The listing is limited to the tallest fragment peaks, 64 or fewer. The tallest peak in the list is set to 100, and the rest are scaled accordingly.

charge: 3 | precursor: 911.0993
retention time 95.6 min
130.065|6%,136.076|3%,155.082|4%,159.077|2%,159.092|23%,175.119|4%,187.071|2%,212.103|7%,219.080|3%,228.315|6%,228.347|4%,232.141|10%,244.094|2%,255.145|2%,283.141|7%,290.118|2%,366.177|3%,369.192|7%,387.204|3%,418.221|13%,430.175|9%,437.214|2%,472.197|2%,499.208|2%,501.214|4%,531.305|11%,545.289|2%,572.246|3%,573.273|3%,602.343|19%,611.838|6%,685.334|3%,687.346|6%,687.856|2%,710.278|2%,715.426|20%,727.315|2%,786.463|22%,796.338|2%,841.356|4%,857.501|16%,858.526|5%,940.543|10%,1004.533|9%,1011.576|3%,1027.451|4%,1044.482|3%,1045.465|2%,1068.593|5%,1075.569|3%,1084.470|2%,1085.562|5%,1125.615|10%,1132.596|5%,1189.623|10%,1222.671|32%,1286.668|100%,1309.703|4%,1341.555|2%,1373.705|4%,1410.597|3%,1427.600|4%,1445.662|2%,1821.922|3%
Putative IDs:
1) LSWWNGNWGADASPGGAM[Oxidation]AALALWGR, probability 0.99
Molecular formula: C124H175N35O34S
Explained intensity: 83%
Observed mass: 2730.276 Da
Residues whose order the peaks leave open: L1-W3, W4-W8, G9-A12
Peak annotations:
155.082,internal PG
159.077,internal AS
159.092,Imm-W
175.119,y1
187.071,internal AD
212.103,internal PGG
219.080,internal AM[Oxidation]
232.141,y2
244.094,internal GAD
283.141,internal PGGA
290.118,internal AM[Oxidation]A
369.192,b3-H2O
387.204,b3
418.221,y3
430.175,internal WGAD
472.197,internal WNGN
501.214,internal PGGAM[Oxidation]A
531.305,y4
602.343,y5
715.426,y6
727.315,b6-NH3
786.463,y7
841.356,b7-NH3
857.501,y8
940.543,y9-CH4SO
1004.533,y9
1011.576,y10-CH4SO
1027.451,b8-NH3
1044.482,b8
1068.593,y11-CH4SO
1075.569,y10
1084.470,b9-NH3
1125.615,y12-CH4SO
1132.596,y11
1189.623,y12
1222.671,y13-CH4SO
1286.668,y13
1309.703,y14-CH4SO
1341.555,b12-NH3
1373.705,y14

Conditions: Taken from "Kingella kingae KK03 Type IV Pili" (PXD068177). Sample source (organism): Kingella kingae PYKK081. Digested with trypsin. Instrument used: Orbitrap Exploris 480.